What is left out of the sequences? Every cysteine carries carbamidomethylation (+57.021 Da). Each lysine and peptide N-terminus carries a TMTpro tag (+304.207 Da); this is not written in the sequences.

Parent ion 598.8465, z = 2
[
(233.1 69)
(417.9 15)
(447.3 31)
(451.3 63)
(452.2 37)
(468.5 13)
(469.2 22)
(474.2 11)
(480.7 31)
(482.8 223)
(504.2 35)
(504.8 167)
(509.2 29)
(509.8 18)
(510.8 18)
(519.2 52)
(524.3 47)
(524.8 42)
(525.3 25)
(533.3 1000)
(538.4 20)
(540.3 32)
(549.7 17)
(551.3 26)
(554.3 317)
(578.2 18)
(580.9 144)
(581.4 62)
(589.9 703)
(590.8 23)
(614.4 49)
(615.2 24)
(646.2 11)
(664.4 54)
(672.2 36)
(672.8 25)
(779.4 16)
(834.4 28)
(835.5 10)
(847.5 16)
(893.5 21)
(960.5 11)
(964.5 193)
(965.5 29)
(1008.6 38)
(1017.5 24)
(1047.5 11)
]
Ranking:
#1 FVIDNATI, confident
Mods: only the fixed ones
Molecular formula: C49[13C]7H90N10[15N]2O16
Theoretical neutral mass: 1195.6773 Da
Bonds covered: 6 of 7
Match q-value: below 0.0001
Protein: alcohol dehydrogenase (NADP(+)) (KY5_5087c, A0A291QF92)
Neutral mass: 1195.678 Da
Order not fixed by the main ion series: T7-I8
Marked peaks:
| m/z | ion |
|---|---|
| 533.3 | y5 |
| 589.9 | precursor-H2O²⁺ |
| 964.5 | b6 |
| 233.1 | y2 |
| 664.4 | b3 |
| 452.2 | b1 |
| 965.5 | b6 M+1 |
| 551.3 | b2 |
| 893.5 | b5 |
| 779.4 | b4 |
| 1047.5 | b7-H2O |

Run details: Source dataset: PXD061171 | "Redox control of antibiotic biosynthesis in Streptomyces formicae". Taxon: Streptomyces formicae. Conditions of this sample: material: whole-cell biomass; medium: SFM agar; time: 5 days growth. The digesting enzyme was trypsin. Instrument and fragmentation method: Orbitrap Eclipse, CID. Fragments were measured at unit resolution, so match them within 0.5 m/z.